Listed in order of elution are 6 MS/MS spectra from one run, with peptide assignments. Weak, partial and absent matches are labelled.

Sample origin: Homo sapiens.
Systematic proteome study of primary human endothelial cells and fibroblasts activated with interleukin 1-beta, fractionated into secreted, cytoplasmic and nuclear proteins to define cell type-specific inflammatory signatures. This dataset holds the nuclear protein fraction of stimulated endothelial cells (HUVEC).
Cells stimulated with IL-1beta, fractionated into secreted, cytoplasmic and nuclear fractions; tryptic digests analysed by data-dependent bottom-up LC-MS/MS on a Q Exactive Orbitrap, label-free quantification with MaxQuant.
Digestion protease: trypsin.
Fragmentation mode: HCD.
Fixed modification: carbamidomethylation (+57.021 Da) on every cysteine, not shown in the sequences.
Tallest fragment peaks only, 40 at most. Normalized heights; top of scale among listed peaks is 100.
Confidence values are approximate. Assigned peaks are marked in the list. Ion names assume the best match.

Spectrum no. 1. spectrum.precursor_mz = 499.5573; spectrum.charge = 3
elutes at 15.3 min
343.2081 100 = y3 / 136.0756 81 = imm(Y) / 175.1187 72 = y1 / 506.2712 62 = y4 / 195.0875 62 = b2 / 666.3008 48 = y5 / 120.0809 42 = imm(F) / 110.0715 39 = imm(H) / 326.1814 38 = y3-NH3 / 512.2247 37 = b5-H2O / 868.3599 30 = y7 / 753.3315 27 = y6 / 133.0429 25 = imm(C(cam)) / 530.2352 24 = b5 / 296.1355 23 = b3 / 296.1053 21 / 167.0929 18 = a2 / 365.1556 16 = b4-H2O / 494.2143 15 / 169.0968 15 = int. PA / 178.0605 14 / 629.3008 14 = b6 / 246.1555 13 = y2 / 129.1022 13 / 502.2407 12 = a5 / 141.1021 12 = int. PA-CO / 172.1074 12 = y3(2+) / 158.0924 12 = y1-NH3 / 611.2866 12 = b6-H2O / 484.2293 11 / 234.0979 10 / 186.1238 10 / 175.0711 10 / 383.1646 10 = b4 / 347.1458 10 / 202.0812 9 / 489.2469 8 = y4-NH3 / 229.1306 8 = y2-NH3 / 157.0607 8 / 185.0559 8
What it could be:
  GHTSFVN(+0.98)SCYPAR (prob. 99%)
Intensity explained: 86% | Protein's organism: Homo sapiens | Order taken from the database: G1-H2

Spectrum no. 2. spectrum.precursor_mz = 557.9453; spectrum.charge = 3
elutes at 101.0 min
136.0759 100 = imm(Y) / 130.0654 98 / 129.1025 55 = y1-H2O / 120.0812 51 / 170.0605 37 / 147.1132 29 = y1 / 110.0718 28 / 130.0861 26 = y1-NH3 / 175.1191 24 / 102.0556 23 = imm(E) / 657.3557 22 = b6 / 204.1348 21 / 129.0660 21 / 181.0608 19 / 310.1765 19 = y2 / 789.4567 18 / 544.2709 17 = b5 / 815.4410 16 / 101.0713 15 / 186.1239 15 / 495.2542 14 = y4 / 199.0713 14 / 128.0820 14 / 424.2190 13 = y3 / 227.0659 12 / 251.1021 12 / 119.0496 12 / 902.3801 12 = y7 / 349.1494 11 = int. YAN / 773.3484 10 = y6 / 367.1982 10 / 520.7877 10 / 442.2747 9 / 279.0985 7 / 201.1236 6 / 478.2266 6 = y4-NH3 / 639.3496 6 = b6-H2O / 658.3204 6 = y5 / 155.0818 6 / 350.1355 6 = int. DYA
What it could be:
  KNVDSILEDYANYK (prob. 99%)
Intensity explained: 44% | Protein's organism: Homo sapiens | Order taken from the database: K1-S5

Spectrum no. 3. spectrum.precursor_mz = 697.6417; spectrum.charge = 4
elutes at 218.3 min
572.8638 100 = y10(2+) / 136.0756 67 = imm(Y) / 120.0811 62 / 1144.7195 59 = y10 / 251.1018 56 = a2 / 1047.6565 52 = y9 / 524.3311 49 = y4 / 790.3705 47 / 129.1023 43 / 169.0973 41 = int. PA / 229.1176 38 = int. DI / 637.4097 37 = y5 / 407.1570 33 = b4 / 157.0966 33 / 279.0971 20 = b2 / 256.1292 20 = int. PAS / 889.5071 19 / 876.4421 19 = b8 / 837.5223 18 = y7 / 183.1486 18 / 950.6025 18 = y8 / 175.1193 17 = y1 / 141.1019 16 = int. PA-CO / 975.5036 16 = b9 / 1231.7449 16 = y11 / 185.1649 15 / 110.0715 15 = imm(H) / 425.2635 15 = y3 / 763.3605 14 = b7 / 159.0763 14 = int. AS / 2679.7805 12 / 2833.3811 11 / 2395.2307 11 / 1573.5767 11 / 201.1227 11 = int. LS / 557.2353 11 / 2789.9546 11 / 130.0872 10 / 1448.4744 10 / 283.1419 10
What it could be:
  DYGALKDIVINAN(+0.98)PASPPLSLLVLHR (prob. 50%)
  DYGALKDIVIN(+0.98)ANPASPPLSLLVLHR (prob. 40%)
  DYGALKDIVINANPASPPLSLLVLHR isolated at M+1 (prob. 5%)
Protein's organism: Homo sapiens

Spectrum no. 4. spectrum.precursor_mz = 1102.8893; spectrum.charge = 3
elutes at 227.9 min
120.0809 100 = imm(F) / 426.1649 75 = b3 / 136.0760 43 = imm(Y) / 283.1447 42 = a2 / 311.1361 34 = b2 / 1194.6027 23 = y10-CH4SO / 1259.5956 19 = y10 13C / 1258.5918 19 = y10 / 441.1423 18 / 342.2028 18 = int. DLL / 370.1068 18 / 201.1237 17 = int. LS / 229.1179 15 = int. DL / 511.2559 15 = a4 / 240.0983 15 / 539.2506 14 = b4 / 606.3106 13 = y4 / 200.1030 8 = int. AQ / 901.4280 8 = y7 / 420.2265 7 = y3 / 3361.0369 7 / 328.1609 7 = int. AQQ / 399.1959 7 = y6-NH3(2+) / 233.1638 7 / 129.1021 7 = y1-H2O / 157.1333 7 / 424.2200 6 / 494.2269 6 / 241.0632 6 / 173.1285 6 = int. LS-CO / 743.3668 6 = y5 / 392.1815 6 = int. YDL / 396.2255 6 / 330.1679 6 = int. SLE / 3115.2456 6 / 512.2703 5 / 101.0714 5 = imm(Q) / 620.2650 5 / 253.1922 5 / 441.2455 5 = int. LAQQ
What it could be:
  FYDLLAQQAILSLESEQVPLM(+15.99)SAHWCLK (prob. 90%)
Intensity explained: 82% | Protein's organism: Homo sapiens | Order taken from the database: F1-Y2, L5-V18, P19-M21, S22-A23, C26-K28

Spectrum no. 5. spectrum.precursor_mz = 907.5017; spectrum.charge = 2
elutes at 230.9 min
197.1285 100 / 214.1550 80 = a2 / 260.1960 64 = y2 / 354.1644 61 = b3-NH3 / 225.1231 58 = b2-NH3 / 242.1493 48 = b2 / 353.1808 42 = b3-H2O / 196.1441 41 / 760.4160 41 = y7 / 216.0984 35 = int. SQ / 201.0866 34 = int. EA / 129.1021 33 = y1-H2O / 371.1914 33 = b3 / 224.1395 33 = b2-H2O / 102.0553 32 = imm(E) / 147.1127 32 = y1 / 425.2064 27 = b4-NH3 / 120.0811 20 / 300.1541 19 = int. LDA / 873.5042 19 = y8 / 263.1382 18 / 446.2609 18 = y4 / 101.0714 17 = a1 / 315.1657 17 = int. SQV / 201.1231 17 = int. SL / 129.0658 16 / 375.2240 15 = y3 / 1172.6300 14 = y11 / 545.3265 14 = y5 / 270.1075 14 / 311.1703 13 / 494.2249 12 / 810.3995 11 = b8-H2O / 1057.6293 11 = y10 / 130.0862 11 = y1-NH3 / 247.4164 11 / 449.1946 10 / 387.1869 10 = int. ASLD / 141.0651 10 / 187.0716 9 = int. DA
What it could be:
  QLEASLDALLSQVADLK (prob. 99%)
Intensity explained: 76% | Protein's organism: Homo sapiens | Order taken from the database: Q1-L2, A4-L6, A8-L9, S11-Q12

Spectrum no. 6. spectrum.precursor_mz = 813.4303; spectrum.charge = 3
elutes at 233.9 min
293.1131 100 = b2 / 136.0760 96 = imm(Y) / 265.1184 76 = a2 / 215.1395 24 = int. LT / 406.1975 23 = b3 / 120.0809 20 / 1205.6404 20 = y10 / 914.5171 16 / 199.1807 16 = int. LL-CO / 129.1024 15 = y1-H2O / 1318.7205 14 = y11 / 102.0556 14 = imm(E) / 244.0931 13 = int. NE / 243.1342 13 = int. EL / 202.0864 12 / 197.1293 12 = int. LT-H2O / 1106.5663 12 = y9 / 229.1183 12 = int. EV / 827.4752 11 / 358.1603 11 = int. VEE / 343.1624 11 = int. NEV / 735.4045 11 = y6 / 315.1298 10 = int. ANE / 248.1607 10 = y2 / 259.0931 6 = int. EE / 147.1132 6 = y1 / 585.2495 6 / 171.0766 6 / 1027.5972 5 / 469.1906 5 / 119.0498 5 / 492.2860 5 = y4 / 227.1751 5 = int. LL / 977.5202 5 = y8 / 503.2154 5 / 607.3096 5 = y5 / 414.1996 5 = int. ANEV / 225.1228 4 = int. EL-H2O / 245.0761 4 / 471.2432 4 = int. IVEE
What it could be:
  YELLTSANEVIVEEIKDLMTK (prob. 99%)
Intensity explained: 85% | Protein's organism: Homo sapiens | Order taken from the database: Y1-E2, L4-V10, E14-I15, L18-M19